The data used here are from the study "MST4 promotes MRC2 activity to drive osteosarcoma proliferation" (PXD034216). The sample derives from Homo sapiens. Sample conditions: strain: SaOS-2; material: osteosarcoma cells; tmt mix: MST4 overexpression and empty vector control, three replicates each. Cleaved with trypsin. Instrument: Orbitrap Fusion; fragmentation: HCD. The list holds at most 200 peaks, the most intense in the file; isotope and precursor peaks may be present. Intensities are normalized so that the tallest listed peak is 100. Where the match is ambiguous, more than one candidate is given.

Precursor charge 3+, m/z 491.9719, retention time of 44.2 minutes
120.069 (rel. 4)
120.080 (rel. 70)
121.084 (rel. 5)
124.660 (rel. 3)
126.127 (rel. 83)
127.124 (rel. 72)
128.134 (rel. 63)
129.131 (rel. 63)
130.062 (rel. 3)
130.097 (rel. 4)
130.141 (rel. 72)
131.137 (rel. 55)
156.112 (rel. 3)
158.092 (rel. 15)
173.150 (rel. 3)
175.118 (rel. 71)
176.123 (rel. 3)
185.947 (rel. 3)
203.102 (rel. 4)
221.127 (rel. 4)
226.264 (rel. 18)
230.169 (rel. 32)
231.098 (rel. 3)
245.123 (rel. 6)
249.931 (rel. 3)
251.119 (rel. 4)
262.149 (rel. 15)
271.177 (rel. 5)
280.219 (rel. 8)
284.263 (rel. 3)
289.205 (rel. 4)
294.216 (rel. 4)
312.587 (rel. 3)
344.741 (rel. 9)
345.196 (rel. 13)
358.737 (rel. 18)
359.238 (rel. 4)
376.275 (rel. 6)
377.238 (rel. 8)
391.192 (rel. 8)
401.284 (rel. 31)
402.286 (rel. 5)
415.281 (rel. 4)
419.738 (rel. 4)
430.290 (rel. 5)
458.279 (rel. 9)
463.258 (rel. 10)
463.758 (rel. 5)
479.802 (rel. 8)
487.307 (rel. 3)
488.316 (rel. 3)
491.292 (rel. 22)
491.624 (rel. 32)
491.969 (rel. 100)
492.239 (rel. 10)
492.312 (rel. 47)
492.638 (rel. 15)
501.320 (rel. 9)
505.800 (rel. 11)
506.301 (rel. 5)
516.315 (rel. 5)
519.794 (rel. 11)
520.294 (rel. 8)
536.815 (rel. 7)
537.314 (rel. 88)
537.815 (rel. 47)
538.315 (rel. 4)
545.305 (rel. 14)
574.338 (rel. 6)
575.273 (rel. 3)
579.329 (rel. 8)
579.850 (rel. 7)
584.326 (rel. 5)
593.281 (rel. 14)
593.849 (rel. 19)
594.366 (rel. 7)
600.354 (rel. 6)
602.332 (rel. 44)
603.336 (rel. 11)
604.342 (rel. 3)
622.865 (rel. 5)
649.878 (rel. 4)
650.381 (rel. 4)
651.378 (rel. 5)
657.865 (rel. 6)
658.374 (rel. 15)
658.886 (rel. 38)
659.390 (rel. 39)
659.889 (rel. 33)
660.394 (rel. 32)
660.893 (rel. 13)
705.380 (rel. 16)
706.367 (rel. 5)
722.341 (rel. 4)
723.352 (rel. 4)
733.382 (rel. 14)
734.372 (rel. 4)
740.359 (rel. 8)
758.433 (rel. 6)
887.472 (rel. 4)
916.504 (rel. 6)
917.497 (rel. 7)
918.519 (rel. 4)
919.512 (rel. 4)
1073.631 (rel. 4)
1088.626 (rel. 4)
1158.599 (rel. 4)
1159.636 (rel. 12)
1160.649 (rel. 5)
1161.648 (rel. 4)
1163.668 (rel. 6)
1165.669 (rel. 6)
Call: (+229.16)-K(+229.16)EIEDLLR, probability 0.99
Modifications: a TMT 6/10/11-plex tag on the N-terminus and a TMT 6/10/11-plex tag on K1 | Precursor error: -2.0 ppm | Backbone bonds with an ion: 7 of 7 | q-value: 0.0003 | Precursor neutral mass: 1472.894 Da | Order taken from the database: none
Fragment annotation:
p+++	491.969
b5++	537.314
reporter	126.127
reporter	130.141
reporter	127.124
y1	175.118
reporter	129.131
reporter	128.134
reporter	131.137
b5++ isotope	537.815
tag ion	230.169
y3	401.284
b6++	593.849
b2++	358.737
y1-NH3	158.092
b4++	479.802
y6	758.433
y4	516.315
y2-NH3	271.177
y3 isotope	402.286
b5++ 2nd isotope	538.315
b1++	294.216
b5	1073.631
y7	887.472
b2++ isotope	359.238
b3++	415.281
y1 isotope	176.123